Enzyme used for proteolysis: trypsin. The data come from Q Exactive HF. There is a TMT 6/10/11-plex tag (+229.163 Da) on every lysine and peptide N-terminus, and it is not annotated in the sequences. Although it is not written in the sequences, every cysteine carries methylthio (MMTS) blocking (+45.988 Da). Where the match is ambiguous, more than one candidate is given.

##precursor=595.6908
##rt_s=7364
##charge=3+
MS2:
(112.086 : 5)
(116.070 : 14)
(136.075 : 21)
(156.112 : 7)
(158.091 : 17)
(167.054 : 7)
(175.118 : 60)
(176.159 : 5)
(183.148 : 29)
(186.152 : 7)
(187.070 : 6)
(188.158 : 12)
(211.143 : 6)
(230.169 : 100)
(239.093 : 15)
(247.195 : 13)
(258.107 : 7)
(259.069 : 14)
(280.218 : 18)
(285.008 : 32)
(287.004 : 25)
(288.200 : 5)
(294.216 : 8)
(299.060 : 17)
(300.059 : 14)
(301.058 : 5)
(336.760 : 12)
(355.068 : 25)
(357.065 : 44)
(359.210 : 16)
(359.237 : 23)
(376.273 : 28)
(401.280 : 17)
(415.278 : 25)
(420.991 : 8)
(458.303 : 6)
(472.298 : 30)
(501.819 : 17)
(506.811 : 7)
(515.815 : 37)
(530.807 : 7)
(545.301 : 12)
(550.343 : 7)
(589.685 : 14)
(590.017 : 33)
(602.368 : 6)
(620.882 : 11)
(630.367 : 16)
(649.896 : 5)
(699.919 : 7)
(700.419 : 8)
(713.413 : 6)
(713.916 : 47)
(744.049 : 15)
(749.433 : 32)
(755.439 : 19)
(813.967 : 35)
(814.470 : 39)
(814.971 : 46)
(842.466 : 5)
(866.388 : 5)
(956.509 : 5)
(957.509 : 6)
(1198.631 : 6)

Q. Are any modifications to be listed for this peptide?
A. No modifications to list.

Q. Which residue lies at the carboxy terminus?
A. R = arginine.

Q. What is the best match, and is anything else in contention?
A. KLENSPLGEALR
Confidence: very strong

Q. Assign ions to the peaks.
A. 230.169 -> whole tag, 175.118 -> y1, 713.916 -> b9^2+, 515.815 -> b5^2+, 590.017 -> prec-17^3+, 749.433 -> b10^2+, 472.298 -> b4^2+, 415.278 -> b3^2+, 359.237 -> y3, 755.439 -> y7, 158.091 -> y1-17, 589.685 -> prec-18^3+, 545.301 -> y5, 620.882 -> b7^2+, 294.216 -> b1^2+, 258.107 -> internal GEA, 506.811 -> b5-18^2+, 1198.631 -> y11, 957.509 -> y9 iso1, 956.509 -> y9, 288.200 -> y2, 112.086 -> imm. R-17, 842.466 -> y8

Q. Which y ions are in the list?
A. y1, y2, y3, y5, y7, y8, y9 and y11.

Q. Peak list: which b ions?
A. b1, b3, b4, b5, b7, b9 and b10.